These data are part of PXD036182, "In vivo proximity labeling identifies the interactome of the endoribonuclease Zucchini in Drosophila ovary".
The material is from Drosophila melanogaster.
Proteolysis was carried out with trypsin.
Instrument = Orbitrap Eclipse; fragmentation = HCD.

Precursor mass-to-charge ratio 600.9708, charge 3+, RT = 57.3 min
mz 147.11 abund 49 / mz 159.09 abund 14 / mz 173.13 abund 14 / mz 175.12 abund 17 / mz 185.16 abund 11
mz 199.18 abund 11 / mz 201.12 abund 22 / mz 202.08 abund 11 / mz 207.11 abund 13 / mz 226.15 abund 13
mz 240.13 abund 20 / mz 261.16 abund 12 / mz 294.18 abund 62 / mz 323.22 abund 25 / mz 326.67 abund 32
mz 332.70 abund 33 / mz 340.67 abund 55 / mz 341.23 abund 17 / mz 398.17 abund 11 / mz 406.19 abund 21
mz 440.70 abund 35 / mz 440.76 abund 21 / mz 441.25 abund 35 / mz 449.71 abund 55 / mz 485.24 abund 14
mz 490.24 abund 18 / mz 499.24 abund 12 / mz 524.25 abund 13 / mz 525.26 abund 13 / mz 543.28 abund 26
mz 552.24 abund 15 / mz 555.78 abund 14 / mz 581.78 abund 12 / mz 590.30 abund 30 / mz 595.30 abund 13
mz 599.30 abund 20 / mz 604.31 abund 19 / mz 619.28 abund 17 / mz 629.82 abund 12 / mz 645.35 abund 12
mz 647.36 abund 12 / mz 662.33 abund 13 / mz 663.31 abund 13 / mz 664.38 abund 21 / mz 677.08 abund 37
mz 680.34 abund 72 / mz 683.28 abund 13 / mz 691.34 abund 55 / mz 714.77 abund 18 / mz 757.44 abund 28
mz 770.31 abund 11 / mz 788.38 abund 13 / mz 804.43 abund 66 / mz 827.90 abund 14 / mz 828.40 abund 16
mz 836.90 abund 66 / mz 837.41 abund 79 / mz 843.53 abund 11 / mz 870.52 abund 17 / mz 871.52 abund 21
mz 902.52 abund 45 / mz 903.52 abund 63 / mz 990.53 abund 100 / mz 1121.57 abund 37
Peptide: KPDTTHMSVLSYFFK [99%]
Mods: none
Molecular formula: C84H125N19O23S
Mass error: -0.6 ppm
Share of listed intensity explained: 65%
Neutral mass: 1799.891 Da
Residues whose order the peaks leave open: D3-T5
What each peak is:
mz 147.11 abund 49 = y(1) / mz 159.09 abund 14 = ? / mz 173.13 abund 14 = int(LS-CO) / mz 175.12 abund 17 = ? / mz 185.16 abund 11 = ?
mz 199.18 abund 11 = ? / mz 201.12 abund 22 = int(LS) / mz 202.08 abund 11 = ? / mz 207.11 abund 13 = ? / mz 226.15 abund 13 = b(2)
mz 240.13 abund 20 = ? / mz 261.16 abund 12 = ? / mz 294.18 abund 62 = y(2) / mz 323.22 abund 25 = ? / mz 326.67 abund 32 = ?
mz 332.70 abund 33 = ? / mz 340.67 abund 55 = b(6)^2 / mz 341.23 abund 17 = ? / mz 398.17 abund 11 = int(SYF) / mz 406.19 abund 21 = b(7)^2
mz 440.70 abund 35 = b(8)-H2O^2 / mz 440.76 abund 21 = ? / mz 441.25 abund 35 = y(3) / mz 449.71 abund 55 = b(8)^2 / mz 485.24 abund 14 = ?
mz 490.24 abund 18 = b(9)-H2O^2 / mz 499.24 abund 12 = b(9)^2 / mz 524.25 abund 13 = ? / mz 525.26 abund 13 = b(5)-H2O / mz 543.28 abund 26 = b(5)
mz 552.24 abund 15 = int(PDTTH) / mz 555.78 abund 14 = b(10)^2 / mz 581.78 abund 12 = ? / mz 590.30 abund 30 = b(11)-H2O^2 / mz 595.30 abund 13 = precursor-NH3^3
mz 599.30 abund 20 = b(11)^2 / mz 604.31 abund 19 = y(4) / mz 619.28 abund 17 = ? / mz 629.82 abund 12 = y(10)^2 / mz 645.35 abund 12 = ?
mz 647.36 abund 12 = ? / mz 662.33 abund 13 = b(6)-H2O / mz 663.31 abund 13 = b(6)-NH3 / mz 664.38 abund 21 = ? / mz 677.08 abund 37 = ?
mz 680.34 abund 72 = b(6) / mz 683.28 abund 13 = int(PDTTHM) / mz 691.34 abund 55 = y(5) / mz 714.77 abund 18 = ? / mz 757.44 abund 28 = ?
mz 770.31 abund 11 = ? / mz 788.38 abund 13 = y(13)^2 / mz 804.43 abund 66 = y(6) / mz 827.90 abund 14 = b(14)^2 / mz 828.40 abund 16 = b(14)^2+i
mz 836.90 abund 66 = y(14)^2 / mz 837.41 abund 79 = y(14)^2+i / mz 843.53 abund 11 = ? / mz 870.52 abund 17 = ? / mz 871.52 abund 21 = ?
mz 902.52 abund 45 = ? / mz 903.52 abund 63 = ? / mz 990.53 abund 100 = y(8) / mz 1121.57 abund 37 = y(9)